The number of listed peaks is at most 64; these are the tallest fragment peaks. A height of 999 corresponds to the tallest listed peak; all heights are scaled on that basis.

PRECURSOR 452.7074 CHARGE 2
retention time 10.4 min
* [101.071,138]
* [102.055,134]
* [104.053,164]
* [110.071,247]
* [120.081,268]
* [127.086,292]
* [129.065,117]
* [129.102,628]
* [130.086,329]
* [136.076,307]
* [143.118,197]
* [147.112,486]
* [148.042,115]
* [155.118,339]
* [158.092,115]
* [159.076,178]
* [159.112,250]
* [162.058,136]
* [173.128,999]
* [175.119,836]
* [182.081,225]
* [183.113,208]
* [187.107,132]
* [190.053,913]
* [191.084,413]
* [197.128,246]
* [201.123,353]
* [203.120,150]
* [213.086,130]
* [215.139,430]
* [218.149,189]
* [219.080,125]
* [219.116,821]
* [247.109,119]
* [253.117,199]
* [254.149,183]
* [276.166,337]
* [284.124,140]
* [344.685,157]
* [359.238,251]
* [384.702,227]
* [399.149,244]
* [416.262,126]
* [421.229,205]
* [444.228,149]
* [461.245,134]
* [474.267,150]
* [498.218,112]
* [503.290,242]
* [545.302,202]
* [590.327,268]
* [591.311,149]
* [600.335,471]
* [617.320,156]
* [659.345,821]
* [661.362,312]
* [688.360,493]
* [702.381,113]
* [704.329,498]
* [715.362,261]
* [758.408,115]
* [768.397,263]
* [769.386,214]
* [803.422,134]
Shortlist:
1. [Acetyl]-M[Oxidation]DPDAVAK: almost certain
Elemental formula: C37H61N9O15S
Calculated mass: 903.4008 Da
Mass error: -0.6 ppm
Cleavages seen: 4 of 7
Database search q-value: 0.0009
Measured neutral mass: 903.400 Da
Order not shown by the fragments: P3-V6
Annotation:
* [101.071,138] "unassigned"
* [102.055,134] "unassigned"
* [104.053,164] "imm. M"
* [110.071,247] "unassigned"
* [120.081,268] "unassigned"
* [127.086,292] "unassigned"
* [129.065,117] "unassigned"
* [129.102,628] "y1-H2O"
* [130.086,329] "y1-NH3"
* [136.076,307] "unassigned"
* [143.118,197] "unassigned"
* [147.112,486] "y1"
* [148.042,115] "unassigned"
* [155.118,339] "unassigned"
* [158.092,115] "unassigned"
* [159.076,178] "unassigned"
* [159.112,250] "unassigned"
* [162.058,136] "a1"
* [173.128,999] "unassigned"
* [175.119,836] "unassigned"
* [182.081,225] "unassigned"
* [183.113,208] "unassigned"
* [187.107,132] "unassigned"
* [190.053,913] "b1"
* [191.084,413] "unassigned"
* [197.128,246] "unassigned"
* [201.123,353] "y2-NH3"
* [203.120,150] "unassigned"
* [213.086,130] "unassigned"
* [215.139,430] "unassigned"
* [218.149,189] "y2"
* [219.080,125] "unassigned"
* [219.116,821] "unassigned"
* [247.109,119] "unassigned"
* [253.117,199] "unassigned"
* [254.149,183] "unassigned"
* [276.166,337] "unassigned"
* [284.124,140] "unassigned"
* [344.685,157] "unassigned"
* [359.238,251] "unassigned"
* [384.702,227] "unassigned"
* [399.149,244] "unassigned"
* [416.262,126] "unassigned"
* [421.229,205] "unassigned"
* [444.228,149] "unassigned"
* [461.245,134] "unassigned"
* [474.267,150] "unassigned"
* [498.218,112] "unassigned"
* [503.290,242] "unassigned"
* [545.302,202] "unassigned"
* [590.327,268] "unassigned"
* [591.311,149] "unassigned"
* [600.335,471] "y6"
* [617.320,156] "unassigned"
* [659.345,821] "unassigned"
* [661.362,312] "unassigned"
* [688.360,493] "unassigned"
* [702.381,113] "unassigned"
* [704.329,498] "unassigned"
* [715.362,261] "y7"
* [758.408,115] "unassigned"
* [768.397,263] "unassigned"
* [769.386,214] "unassigned"
* [803.422,134] "unassigned"

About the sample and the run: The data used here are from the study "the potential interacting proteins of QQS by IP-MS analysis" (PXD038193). organism=Arabidopsis thaliana. Recorded for this sample: material: anthers; time: flower stage 12-15; genotype: wild type; extract: anti-FLAG immunoprecipitation. enzyme=trypsin. The spectra come from LTQ, and fragmentation was by HCD.